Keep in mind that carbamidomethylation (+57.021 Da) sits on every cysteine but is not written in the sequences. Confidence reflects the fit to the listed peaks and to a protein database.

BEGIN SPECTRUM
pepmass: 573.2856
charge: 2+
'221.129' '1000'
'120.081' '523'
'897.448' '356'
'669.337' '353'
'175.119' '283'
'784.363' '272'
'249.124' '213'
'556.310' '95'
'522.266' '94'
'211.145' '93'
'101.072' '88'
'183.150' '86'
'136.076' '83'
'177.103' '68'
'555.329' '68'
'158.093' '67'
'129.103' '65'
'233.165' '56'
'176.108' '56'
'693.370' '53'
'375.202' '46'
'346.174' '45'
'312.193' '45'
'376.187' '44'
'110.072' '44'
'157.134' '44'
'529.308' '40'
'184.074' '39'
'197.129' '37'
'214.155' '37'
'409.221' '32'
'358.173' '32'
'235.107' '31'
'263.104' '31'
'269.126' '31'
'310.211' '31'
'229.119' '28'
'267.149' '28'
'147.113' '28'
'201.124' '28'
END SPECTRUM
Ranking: {"TFLDFFAER": "99%"}
Monoisotopic mass: 1144.5553 Da
Precursor error: +1.2 ppm
Intensity explained: 72%
Cleavages seen: 6 of 8
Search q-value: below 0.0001
Protein's organism: Neurospora crassa
Measured neutral mass: 1144.557 Da
Peak assignments: immonium F 120.081; y1-NH3+ 158.093; y1+ 175.119; internal-LD-CO 201.124; a2+ 221.129; internal-LD 229.119; internal-DF-CO 235.107; b2+ 249.124; internal-DF 263.104; y3-NH3+ 358.173; y3+ 375.202; internal-FLD 376.187; y4+ 522.266; y5+ 669.337; y6+ 784.363; y7+ 897.448

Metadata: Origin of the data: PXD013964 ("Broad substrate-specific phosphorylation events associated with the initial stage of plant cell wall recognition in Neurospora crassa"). The sample was prepared from Neurospora crassa. Experimental condition: strain: FGSC 2489; genotype: wild type; medium: Vogel's salts, pre-grown on 2% sucrose; treatment: D-galacturonic acid + L-rhamnose; dose: 1 mM each; time: 2 minute. Peptides were generated by digestion with trypsin. Spectra were acquired on Q Exactive.